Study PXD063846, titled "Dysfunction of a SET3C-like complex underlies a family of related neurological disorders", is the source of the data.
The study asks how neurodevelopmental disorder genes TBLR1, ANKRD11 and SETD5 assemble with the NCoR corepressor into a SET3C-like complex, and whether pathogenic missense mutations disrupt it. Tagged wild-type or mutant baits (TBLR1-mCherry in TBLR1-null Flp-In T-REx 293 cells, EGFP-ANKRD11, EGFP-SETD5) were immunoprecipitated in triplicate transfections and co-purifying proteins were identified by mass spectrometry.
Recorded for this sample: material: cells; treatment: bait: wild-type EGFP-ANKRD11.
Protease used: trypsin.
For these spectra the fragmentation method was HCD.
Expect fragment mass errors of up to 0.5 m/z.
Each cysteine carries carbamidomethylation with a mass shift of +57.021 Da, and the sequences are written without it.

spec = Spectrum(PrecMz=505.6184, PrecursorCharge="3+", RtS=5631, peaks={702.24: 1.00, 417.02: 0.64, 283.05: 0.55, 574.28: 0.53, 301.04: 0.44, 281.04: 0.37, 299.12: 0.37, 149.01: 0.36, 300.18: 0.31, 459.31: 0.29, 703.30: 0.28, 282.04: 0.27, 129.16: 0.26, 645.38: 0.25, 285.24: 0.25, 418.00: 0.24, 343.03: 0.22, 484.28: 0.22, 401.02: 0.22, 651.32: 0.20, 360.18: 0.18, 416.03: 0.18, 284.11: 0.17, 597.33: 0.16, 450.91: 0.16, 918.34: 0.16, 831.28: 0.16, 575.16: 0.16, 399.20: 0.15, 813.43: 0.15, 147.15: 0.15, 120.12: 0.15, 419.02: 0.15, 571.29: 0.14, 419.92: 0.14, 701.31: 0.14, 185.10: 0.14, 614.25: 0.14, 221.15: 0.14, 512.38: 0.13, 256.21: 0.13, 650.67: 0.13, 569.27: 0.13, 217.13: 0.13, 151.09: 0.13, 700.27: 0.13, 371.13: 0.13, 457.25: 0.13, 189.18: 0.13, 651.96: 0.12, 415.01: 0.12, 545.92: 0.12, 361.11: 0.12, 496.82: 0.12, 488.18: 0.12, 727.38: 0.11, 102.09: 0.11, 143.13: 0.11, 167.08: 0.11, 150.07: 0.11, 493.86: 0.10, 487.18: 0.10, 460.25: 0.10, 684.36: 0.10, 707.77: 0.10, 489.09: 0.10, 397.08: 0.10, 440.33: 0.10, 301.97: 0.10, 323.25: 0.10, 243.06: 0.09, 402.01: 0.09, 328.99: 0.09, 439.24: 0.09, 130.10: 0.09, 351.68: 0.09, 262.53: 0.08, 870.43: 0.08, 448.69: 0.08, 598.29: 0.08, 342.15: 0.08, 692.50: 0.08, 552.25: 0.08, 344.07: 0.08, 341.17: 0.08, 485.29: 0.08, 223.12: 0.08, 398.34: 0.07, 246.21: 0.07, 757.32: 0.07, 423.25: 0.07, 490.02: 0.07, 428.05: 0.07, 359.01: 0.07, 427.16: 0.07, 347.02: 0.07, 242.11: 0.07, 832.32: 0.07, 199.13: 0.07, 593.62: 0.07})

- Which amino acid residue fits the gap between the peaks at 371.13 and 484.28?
  The step is 113.15; leucine or isoleucine (L/I) has residue mass 113.08 and matches it.

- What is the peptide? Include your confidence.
  IKELISEGADVNVK
ID confidence: 0.99

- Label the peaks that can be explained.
  147.15 = y1, 246.21 = y2, 360.18 = y3, 459.31 = y4, 574.28 = y5, 645.38 = y6, 702.24 = y7, 351.68 = y7²⁺, 918.34 = y9, 701.31 = y13²⁺, 242.11 = b2, 371.13 = b3, 484.28 = b4, 597.33 = b5, 299.12 = b5²⁺, 684.36 = b6, 813.43 = b7, 870.43 = b8, 342.15 = y3-H2O, 692.50 = y13-H2O²⁺, 398.34 = b7-H2O²⁺, 460.25 = y4 13C, 485.29 = b4 13C, 575.16 = y5 13C, 598.29 = b5 13C, 703.30 = y7 13C

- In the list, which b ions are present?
  b2, b3, b4, b5, b6, b7 and b8.

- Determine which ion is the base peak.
  That peak, m/z 702.24, is y7: the last 7 residues (GADVNVK), charge 1+.